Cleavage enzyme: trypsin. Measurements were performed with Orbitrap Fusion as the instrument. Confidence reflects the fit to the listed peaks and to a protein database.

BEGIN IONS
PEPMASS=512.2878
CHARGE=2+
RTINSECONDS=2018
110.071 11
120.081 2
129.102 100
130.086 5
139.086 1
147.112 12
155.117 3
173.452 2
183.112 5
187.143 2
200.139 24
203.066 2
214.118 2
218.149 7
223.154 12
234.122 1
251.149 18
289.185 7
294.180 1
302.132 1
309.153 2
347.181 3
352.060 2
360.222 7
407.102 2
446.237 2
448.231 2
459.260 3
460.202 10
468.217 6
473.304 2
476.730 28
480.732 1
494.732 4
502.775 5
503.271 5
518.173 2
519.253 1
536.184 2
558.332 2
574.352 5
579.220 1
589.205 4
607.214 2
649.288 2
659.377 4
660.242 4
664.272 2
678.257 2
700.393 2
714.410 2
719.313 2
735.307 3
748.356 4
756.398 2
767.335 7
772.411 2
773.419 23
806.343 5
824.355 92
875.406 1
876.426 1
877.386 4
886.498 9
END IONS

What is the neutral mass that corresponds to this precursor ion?
Taking the proton mass 1.00728 off the m/z and then multiplying by 2 gives 1022.561 Da.

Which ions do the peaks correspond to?
| m/z | ion |
|---|---|
| 459.260 | y(4) |
| 558.332 | y(5) |
| 659.377 | y(6) |
| 773.419 | y(7) |
| 886.498 | y(8) |
| 251.149 | b(2) |
| 756.398 | y(7)-NH3 |
| 347.181 | b(3)-H2O |
| 448.231 | b(4)-H2O |
| 223.154 | a(2) |
| 503.271 | parent-H2O++ |
| 110.071 | H immonium |

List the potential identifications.
HLNTVVQGR
Confidence in the match: near certain, 99%